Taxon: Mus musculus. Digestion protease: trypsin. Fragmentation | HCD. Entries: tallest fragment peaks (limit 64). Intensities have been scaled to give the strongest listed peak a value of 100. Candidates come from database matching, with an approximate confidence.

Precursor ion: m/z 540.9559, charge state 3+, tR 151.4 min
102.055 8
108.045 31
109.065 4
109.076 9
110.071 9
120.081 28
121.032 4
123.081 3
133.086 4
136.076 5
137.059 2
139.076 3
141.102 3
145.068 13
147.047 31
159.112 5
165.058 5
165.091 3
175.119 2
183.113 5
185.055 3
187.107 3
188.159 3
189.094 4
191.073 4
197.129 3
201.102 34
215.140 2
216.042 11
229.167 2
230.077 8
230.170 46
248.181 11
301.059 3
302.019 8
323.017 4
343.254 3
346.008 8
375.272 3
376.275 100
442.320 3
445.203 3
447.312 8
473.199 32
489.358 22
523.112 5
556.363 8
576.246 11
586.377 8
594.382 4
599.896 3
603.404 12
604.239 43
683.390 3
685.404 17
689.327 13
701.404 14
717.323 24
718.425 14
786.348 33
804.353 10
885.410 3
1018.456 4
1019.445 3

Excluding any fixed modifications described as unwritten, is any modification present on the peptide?
Yes, this peptide has a TMT 6/10/11-plex tag on the N-terminus, phosphorylation on Y1 and a TMT 6/10/11-plex tag on K9.

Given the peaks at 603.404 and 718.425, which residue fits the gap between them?
The spacing comes out at 115.021. That corresponds to aspartate (D), residue mass 115.027.

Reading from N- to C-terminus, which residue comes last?
Lysine [K].

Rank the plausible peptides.
[+229.1629]-Y[+79.9663]MLSVDNLK[+229.1629], 0.99

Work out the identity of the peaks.
136.08 [Y immonium], 159.11 [int(SV-CO)], 187.11 [int(SV)], 216.04 [Y(ph) immonium], 230.08 [int(DN)], 230.17 [cleaved tag], 376.28 [y1+], 445.20 [a1+], 473.20 [b1+], 489.36 [y2+], 576.25 [a2+], 586.38 [y3-NH3+], 603.40 [y3+], 604.24 [b2+], 689.33 [a3+], 701.40 [y4-NH3+], 717.32 [b3+], 718.43 [y4+], 786.35 [b4-H2O+], 804.35 [b4+], 885.41 [b5-H2O+], 1018.46 [b6+]

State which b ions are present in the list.
b1, b2, b3, b4 and b6.

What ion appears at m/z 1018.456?
m/z 1018.456 represents b6+, namely the first 6 residues (YMLSVD), charge 1+.

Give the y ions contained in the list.
y1, y2, y3 and y4.